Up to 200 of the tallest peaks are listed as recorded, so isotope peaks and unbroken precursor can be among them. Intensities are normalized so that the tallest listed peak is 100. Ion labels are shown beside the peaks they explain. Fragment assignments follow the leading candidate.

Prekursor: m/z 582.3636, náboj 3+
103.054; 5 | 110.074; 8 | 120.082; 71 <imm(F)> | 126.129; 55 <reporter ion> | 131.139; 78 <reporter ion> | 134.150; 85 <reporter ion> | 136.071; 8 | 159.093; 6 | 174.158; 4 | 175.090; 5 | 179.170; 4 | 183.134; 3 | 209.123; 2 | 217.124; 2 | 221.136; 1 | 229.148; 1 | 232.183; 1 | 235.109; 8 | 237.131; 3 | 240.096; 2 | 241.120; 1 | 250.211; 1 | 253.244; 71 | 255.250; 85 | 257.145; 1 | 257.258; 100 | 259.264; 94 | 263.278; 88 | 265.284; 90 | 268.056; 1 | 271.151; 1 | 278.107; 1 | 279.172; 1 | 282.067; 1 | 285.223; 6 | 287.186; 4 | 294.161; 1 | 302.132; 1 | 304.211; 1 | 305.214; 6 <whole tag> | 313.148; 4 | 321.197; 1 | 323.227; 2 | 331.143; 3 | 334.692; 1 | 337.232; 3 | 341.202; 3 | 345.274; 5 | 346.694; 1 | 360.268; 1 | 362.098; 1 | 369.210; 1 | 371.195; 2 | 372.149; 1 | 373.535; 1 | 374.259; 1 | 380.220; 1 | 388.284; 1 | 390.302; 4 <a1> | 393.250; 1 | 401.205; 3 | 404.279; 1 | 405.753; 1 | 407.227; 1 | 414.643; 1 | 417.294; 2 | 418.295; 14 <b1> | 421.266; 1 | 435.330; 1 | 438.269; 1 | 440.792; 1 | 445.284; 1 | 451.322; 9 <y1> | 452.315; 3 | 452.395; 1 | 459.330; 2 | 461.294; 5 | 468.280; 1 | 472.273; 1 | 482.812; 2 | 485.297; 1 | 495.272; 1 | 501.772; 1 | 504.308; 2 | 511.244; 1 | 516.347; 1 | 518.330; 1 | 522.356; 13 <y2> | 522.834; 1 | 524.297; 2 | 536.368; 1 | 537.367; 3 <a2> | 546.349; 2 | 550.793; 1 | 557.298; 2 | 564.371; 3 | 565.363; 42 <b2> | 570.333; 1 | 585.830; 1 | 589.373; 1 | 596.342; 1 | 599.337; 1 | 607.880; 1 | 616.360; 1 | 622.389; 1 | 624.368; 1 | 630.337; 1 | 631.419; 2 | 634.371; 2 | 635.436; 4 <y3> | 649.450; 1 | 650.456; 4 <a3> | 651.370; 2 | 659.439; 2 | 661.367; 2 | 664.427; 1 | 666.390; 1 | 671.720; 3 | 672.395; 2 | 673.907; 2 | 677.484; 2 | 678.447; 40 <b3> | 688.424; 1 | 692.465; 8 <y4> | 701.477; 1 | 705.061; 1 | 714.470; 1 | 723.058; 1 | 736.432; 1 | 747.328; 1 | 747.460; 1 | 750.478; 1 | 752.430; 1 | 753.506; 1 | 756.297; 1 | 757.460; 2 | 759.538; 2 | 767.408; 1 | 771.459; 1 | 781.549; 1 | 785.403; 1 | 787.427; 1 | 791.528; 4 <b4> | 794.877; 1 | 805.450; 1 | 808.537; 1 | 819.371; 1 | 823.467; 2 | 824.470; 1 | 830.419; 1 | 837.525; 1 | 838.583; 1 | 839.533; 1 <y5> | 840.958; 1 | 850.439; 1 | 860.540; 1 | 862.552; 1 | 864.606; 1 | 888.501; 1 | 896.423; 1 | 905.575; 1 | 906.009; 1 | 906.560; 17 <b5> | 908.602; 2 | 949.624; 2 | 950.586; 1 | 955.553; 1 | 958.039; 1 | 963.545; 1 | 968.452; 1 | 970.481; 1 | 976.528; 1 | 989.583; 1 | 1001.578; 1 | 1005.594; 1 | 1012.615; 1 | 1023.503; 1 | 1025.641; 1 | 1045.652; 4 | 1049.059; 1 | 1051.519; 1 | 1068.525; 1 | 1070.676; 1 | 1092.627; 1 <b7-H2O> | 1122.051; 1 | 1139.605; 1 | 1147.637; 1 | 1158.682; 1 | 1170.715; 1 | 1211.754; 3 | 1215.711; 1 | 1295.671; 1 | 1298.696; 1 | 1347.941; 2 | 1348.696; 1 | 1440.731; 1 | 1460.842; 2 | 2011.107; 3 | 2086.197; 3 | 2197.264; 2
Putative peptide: [TMTpro]-LFLIDFGLAK[TMTpro] 99%
PTMs: a TMTpro tag on the N-terminus and a TMTpro tag on K10 | Chemical formula: C73[13C]14H139N13[15N]4O19 | Monoisotopic mass: 1744.0784 Da | Error: -5.4 ppm | Bonds covered: 9 of 9 | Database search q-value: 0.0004 | Protein: Casein kinase I isoform alpha (Csnk1a1, A0A9J7FEY2) | Taxon: Cricetulus griseus | Neutral mass: 1744.069 Da | Order taken from the database: none

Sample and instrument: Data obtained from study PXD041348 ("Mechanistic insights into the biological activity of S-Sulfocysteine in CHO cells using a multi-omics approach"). The sample derives from Cricetulus griseus. Sample conditions: run type: fraction series; strain: CHO-K1 GS; material: cells; extract: tryptic peptides, high pH reversed-phase fraction; fraction: fraction 4. The digesting enzyme was trypsin. Source instrument: timsTOF Pro.